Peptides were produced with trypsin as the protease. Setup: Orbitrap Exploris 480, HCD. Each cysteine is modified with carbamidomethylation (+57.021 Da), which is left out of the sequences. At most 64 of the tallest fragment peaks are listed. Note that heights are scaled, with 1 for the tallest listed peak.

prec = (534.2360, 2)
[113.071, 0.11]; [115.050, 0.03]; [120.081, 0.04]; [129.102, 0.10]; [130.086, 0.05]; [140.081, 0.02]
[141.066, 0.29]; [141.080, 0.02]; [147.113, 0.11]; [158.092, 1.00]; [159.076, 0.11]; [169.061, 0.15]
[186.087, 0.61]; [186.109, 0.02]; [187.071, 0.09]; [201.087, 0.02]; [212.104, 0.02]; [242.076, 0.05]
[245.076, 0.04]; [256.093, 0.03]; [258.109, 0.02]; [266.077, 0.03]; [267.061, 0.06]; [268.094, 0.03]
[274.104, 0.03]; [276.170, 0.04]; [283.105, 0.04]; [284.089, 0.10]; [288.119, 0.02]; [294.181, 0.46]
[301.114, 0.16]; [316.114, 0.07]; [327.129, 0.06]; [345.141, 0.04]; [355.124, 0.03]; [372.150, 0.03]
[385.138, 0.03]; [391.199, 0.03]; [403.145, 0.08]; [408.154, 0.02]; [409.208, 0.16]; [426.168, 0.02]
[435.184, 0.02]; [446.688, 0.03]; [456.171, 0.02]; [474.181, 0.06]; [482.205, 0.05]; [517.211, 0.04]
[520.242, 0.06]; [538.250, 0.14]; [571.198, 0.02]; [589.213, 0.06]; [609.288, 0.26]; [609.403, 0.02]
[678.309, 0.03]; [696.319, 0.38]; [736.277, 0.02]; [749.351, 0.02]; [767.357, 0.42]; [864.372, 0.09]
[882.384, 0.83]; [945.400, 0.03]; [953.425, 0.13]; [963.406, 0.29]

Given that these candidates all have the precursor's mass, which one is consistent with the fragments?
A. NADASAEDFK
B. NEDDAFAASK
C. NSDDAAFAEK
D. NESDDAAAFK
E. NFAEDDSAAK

A
Matches among the b and y ions: 12 for A, 2 for B, 2 for C, 3 for D and 2 for E.

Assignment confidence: secure, 99%
Peak assignments: {"y1": 147.113, "y2": 294.181, "y3": 409.208, "y4": 538.250, "y5": 609.288, "y6": 696.319, "y7": 767.357, "y8": 882.384, "y9": 953.425, "b2": 186.087, "b3": 301.114, "b4": 372.150, "y1-H2O": 129.102, "y1-NH3": 130.086, "y2-H2O": 276.170, "y3-H2O": 391.199, "y4-H2O": 520.242, "y6-H2O": 678.309, "y7-H2O": 749.351, "y8-H2O": 864.372, "b2-NH3": 169.061, "b3-H2O": 283.105, "b3-NH3": 284.089, "b4-NH3": 355.124, "a2": 158.092, "internal-AS-H2O": 141.066, "internal-AS": 159.076, "internal-AD": 187.071, "internal-AE": 201.087, "internal-ED": 245.076, "internal-DAS-H2O": 256.093, "internal-ADA": 258.109, "internal-DAS": 274.104, "internal-SAE": 288.119, "internal-AED": 316.114, "internal-ADAS": 345.141, "internal-SAED": 403.145, "Imm-F": 120.081}